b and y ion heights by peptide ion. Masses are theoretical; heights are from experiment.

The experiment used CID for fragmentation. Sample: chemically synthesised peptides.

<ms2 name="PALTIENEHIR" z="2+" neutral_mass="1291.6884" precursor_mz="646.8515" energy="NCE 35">
<mz_values>282.181 288.203 383.229 399.199 425.262 455.741 496.313 503.254 506.265 554.305 559.796 562.807 598.325 625.356 668.347 739.398 797.390 868.441 910.474 1005.500 1011.522 1118.584 1124.606 1195.643</mz_values>
<intensity_values>150 150 170 70 200 100 100 40 110 440 30 810 270 360 380 30 1000 70 670 140 740 210 190 40</intensity_values>
<assignment>"b3" "y2" "b4" "y6²⁺" "y3" "y7²⁺" "b5" "b9²⁺" "y8²⁺" "y4" "b10²⁺" "y9²⁺" "y10²⁺" "b6" "y5" "b7" "y6" "b8" "y7" "b9" "y8" "b10" "y9" "y10"</assignment>
</ms2>

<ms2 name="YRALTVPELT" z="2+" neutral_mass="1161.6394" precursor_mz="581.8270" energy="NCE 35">
<mz_values>233.150 320.172 459.245 465.756 500.295 504.293 522.298 558.313 605.341 659.361 704.409 843.482 930.504 1043.588</mz_values>
<intensity_values>30 10 860 40 30 50 760 60 50 30 1000 20 150 60</intensity_values>
<assignment>"y2" "b2" "y4" "b8²⁺" "y9²⁺" "b4" "b9²⁺" "y5" "b5" "y6" "b6" "y8" "b8" "b9"</assignment>
</ms2>

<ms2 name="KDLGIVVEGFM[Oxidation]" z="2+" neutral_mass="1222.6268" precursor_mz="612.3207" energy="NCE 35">
<mz_values>244.129 313.122 357.213 370.143 414.235 456.263 499.186 527.319 529.798 598.254 626.387 697.323 725.456 810.407 854.498 867.428 911.520 980.512 1058.588</mz_values>
<intensity_values>30 50 40 110 20 20 350 950 50 480 350 1000 450 30 240 50 40 20 180</intensity_values>
<assignment>"b2" "y2" "b3" "y3" "b4" "b9²⁺" "y4" "b5" "b10²⁺" "y5" "b6" "y6" "b7" "y7" "b8" "y8" "b9" "y9" "b10"</assignment>
</ms2>

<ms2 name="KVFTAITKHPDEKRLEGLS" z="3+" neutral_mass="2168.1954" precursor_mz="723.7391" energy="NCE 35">
<mz_values>228.171 375.239 466.264 476.287 513.808 547.324 572.304 619.848 640.833 660.408 674.383 684.370 704.881 748.417 755.405 761.456 802.478 811.947 826.468 847.465 889.551 897.989 931.521 947.531 971.523 976.042 1021.057 1026.609 1032.584 1046.548 1143.600 1280.659</mz_values>
<intensity_values>10 20 40 10 30 30 310 30 200 60 40 40 100 10 90 30 60 170 10 160 110 290 90 10 1000 20 510 50 20 20 190 50</intensity_values>
<assignment>"b2" "b3" "y8²⁺" "b4" "b9²⁺" "b5" "y10²⁺" "b11²⁺" "y11²⁺" "b6" "y6" "b12²⁺" "y12²⁺" "b13²⁺" "y13²⁺" "b7" "y7" "y14²⁺" "b14²⁺" "y15²⁺" "b8" "y16²⁺" "y8" "b16²⁺" "y17²⁺" "b17²⁺" "y18²⁺" "b9" "b18²⁺" "y9" "y10" "y11"</assignment>
</ms2>

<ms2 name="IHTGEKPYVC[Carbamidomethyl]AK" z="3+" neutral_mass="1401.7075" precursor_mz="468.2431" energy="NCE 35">
<mz_values>251.150 352.198 369.186 433.234 477.249 526.266 538.262 576.790 640.312 645.319 666.357 737.365</mz_values>
<intensity_values>500 67 433 33 33 200 67 1000 33 100 67 167</intensity_values>
<assignment>"b2" "b3" "y6²⁺" "y7²⁺" "y4" "y9²⁺" "b5" "y10²⁺" "y5" "y11²⁺" "b6" "y6"</assignment>
</ms2>

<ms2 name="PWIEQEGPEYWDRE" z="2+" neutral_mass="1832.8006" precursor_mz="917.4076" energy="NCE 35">
<mz_values>284.139 304.162 397.223 419.188 526.266 605.268 654.325 719.299 768.331 775.842 783.367 840.389 843.881 868.881 897.374 994.427 1051.448 1066.484 1180.491 1229.547 1308.549 1415.627 1437.592 1530.654 1550.676</mz_values>
<intensity_values>170 90 120 70 160 250 110 10 250 20 290 110 340 50 40 370 1000 100 350 100 270 40 320 70 250</intensity_values>
<assignment>"b2" "y2" "b3" "y3" "b4" "y4" "b5" "y11²⁺" "y5" "y12²⁺" "b6" "b7" "b13²⁺" "y13²⁺" "y6" "y7" "y8" "b9" "y9" "b10" "y10" "b11" "y11" "b12" "y12"</assignment>
</ms2>

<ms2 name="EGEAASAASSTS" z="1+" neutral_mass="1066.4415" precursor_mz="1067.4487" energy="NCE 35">
<mz_values>381.162 387.151 458.188 523.236 545.220 610.268 616.257 681.305 687.294 752.342 774.326 861.358 881.385 962.406</mz_values>
<intensity_values>24 48 71 119 95 428 524 190 1000 214 833 357 119 690</intensity_values>
<assignment>"y4" "b4" "b5" "y6" "b6" "y7" "b7" "y8" "b8" "y9" "b9" "b10" "y10" "b11"</assignment>
</ms2>